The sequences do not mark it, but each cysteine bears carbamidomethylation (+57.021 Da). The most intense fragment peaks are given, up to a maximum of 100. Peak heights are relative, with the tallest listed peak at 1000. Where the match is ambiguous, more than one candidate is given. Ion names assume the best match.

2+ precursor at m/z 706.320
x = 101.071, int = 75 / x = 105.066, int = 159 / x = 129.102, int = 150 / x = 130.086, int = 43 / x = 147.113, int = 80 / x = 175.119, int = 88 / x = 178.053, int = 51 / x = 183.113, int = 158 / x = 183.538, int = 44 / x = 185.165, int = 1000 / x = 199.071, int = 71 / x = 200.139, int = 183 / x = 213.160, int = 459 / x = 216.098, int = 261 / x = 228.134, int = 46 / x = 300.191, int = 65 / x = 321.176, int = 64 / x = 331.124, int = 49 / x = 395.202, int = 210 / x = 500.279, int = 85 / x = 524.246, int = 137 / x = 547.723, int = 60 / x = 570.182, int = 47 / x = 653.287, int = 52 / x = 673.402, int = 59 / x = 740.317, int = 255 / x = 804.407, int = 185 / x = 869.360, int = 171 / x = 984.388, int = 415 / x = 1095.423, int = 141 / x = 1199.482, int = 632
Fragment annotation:
* 175.119 = y1 +R
* 395.202 = y3 +GY
* 524.246 = y4 +E
* 653.287 = y5 +E
* 740.317 = y6 +S
* 869.360 = y7 +E
* 984.388 = y8 +D
* 1199.482 = y10 +SQ
* 213.160 = b2 +VL
* 300.191 = b3 +S
* 1095.423 = y9-NH3
* 547.723 = y9-H2O²⁺
* 185.165 = a2
* 216.098 = internal SQ
* 331.124 = internal SQD
* 101.071 = imm Q
First choice: VLSQDESEEGYR
P(correct): 0.99
Lower-ranked matches: -
Chemical formula: C58H90N16O25 | Share of listed intensity explained: 74% | Cleavages seen: 9 of 11 | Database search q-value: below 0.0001 | Measured neutral mass: 1410.625 Da

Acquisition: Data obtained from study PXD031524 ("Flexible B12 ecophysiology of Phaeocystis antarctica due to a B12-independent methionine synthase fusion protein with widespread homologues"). Sample: Phaeocystis antarctica. The proteins underwent trypsin digestion. Instrument used: Q Exactive.